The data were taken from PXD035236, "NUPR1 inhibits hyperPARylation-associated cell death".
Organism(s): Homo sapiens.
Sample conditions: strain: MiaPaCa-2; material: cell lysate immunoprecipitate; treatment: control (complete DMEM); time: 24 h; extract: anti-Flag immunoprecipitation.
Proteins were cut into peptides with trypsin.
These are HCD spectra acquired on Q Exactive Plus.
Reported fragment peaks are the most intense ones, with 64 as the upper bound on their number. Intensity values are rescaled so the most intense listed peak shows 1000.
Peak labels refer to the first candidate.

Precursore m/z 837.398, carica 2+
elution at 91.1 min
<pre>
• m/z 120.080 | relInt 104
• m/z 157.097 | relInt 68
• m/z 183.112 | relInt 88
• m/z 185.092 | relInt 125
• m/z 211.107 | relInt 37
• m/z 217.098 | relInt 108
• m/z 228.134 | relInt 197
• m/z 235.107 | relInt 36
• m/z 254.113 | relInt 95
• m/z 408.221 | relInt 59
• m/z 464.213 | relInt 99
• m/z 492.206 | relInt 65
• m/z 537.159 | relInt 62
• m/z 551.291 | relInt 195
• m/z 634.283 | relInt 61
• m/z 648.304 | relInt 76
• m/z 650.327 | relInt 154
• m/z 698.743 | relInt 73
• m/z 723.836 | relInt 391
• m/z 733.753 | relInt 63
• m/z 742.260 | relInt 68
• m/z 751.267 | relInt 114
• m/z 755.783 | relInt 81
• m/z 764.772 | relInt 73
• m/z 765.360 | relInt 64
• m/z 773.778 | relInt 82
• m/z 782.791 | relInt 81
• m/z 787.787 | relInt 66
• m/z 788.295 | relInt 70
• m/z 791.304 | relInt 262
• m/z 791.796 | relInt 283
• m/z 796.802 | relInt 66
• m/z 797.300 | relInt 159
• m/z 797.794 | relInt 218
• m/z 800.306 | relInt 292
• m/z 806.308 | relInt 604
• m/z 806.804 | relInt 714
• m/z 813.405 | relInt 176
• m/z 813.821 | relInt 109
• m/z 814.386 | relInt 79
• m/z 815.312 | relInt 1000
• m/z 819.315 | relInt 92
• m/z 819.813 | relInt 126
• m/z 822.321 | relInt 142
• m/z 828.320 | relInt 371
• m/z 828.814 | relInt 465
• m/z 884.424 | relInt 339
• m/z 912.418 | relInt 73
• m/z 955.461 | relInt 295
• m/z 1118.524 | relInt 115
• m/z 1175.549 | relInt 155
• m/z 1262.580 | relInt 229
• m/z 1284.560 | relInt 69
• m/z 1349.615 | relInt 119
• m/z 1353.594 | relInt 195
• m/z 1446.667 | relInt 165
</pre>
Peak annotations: no ion series assigned
Top candidate: unknown
Neutral mass: 1672.781 Da